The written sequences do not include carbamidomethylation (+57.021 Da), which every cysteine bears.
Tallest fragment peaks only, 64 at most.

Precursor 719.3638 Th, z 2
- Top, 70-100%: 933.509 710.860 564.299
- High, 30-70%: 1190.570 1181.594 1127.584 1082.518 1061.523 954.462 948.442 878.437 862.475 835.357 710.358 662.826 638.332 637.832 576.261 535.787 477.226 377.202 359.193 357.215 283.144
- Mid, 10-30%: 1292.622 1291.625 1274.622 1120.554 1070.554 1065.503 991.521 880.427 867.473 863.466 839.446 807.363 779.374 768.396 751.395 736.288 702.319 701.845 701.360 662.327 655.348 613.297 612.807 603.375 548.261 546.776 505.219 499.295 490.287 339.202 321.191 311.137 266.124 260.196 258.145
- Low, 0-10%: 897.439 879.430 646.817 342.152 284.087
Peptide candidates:
* YFGHACVLLETK	confident
Modifications: only the fixed ones
Chemical formula: C66H100N16O18S
Cleavages seen: 11 of 11
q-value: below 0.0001
Protein: Antibiotic biosynthesis protein (MXAN_3488, Q1D6P0)
Location: 253-264
Taxon: Myxococcus xanthus
Observed mass: 1436.713 Da
Matched peaks: internal-GHA = 266.124, a2 = 283.144, b2 = 311.137, y3-H2O = 359.193, y3 = 377.202, a4 = 477.226, y4 = 490.287, b4 = 505.219, y9(2+) = 535.787, a5 = 548.261, y10(2+) = 564.299, b5 = 576.261, y5 = 603.375, y11(2+) = 637.832, y11(2+) 13C = 638.332, parent-H2O(2+) = 710.358, parent-NH3(2+) = 710.860, b6 = 736.288, a7 = 807.363, b7 = 835.357, y7 = 862.475, y8 = 933.509, b8 = 948.442, b9 = 1061.523, y9 = 1070.554, y10 = 1127.584, b10 = 1190.570, b11 = 1291.625
Probably mixed in: EKVQGEMETFLK, 2+, precursor 719.86. Ions: b2 = 258.145, y2 = 260.196, b3 = 357.215, y6 = 768.396, y7 = 897.439, y8 = 954.462, y9 = 1082.518, y10 = 1181.594, b11 = 1292.622

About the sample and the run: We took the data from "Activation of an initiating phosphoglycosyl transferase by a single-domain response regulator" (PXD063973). The specimen is from Myxococcus xanthus DK 1622. Sample conditions: strain: DK1622 background; material: cells. The enzyme used for digestion was trypsin. Spectra were recorded on Orbitrap Exploris 480 using HCD fragmentation.